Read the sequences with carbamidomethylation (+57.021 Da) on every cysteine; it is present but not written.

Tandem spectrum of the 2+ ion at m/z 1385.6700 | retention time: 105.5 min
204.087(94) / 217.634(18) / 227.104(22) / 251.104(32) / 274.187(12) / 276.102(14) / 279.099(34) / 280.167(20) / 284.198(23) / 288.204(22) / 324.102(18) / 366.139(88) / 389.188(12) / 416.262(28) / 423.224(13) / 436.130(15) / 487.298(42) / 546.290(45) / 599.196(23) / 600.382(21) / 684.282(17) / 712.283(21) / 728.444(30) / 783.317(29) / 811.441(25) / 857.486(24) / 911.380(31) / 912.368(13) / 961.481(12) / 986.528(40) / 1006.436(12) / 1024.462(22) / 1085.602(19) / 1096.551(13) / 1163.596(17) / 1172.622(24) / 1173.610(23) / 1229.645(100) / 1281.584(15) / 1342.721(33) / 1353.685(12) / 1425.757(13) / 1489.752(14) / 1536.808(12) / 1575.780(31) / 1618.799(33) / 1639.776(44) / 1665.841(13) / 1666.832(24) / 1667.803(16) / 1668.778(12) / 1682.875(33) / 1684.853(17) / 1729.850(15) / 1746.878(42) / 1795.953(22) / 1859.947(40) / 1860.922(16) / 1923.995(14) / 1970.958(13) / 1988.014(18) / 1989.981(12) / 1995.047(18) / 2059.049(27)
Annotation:
288.204	y2 +LR
416.262	y3 +Q
487.298	y4 +A
600.382	y5 +L
728.444	y6 +Q
857.486	y7 +E
986.528	y8 +E
1085.602	y9 +V
1172.622	y10 +S
1229.645	y11 +G
1342.721	y12 +I
1489.752	y13 +M[Oxidation]
1618.799	y14 +E
1746.878	y15 +Q
1859.947	y16 +I
1988.014	y17 +Q
2059.049	y18 +A
324.102	b2 +YC
599.196	b4 +M[Oxidation]Q
712.283	b5 +L
783.317	b6 +A
911.380	b7 +Q
1024.462	b8 +I
1281.584	b10 +QE
1682.875	y15-CH4SO
1729.850	y15-NH3
1795.953	y16-CH4SO
1970.958	y17-NH3
1995.047	y18-CH4SO
1006.436	b8-H2O
684.282	a5
276.102	internal M[Oxidation]Q
389.188	internal M[Oxidation]QL
436.130	internal CM[Oxidation]Q
Best candidate: YCM[Oxidation]QLAQIQEM[Oxidation]IGSVEEQLAQLR, 99%
Modifications: oxidation on M3 and oxidation on M11 | Calculated monoisotopic mass: 2769.3136 Da | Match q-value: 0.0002 | Measured neutral mass: 2769.325 Da

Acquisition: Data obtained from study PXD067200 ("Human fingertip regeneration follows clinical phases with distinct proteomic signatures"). The sample originates from Homo sapiens. Conditions of this sample: material: wound fluid; clinical group: fingertip amputation wound; treatment: silicone finger cap. The peptides result from digestion with trypsin. Spectrometer: Q Exactive HF.